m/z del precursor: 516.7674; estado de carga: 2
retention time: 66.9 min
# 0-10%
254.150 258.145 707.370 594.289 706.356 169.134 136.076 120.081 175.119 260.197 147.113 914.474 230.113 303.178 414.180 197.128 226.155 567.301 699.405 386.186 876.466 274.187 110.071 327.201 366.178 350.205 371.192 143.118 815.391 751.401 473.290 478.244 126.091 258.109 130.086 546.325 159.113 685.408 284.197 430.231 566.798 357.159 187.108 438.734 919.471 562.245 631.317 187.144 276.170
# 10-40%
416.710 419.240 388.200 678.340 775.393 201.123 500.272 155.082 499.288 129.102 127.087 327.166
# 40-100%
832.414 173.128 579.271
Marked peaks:
832.41 → y7
173.13 → a2
579.27 → y4
416.71 → y7++
419.24 → y3
388.20 → y6++
678.34 → y5
775.39 → y6
201.12 → b2
155.08 → int GP
127.09 → int GP-CO
254.15 → int GPV
258.15 → b3
169.13 → int PV-CO
120.08 → immonium F
175.12 → y1
414.18 → int GPVC(cam)
197.13 → int PV
815.39 → y7-NH3
357.16 → int PVC(cam)
562.25 → y4-NH3
Likeliest peptide: SLGPVC(cam)PFR (confidence 99%)
Modifications: carbamidomethylation on C6
Precursor mass error: -1.9 ppm
Bond coverage: 6 of 8
Specificity: one end was not made by the enzyme
Stretches of unproven order: S1-L2, P7-F8

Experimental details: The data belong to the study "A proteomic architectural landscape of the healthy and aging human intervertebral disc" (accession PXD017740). Taxonomy: Homo sapiens. Recorded for this sample: material: intervertebral disc; extract: 4M guanidine hydrochloride extract, tryptic peptides; fraction: high pH reversed-phase fraction 2. The peptides result from digestion with trypsin. For these measurements the instrument was Orbitrap Fusion Lumos and fragmentation was done by HCD.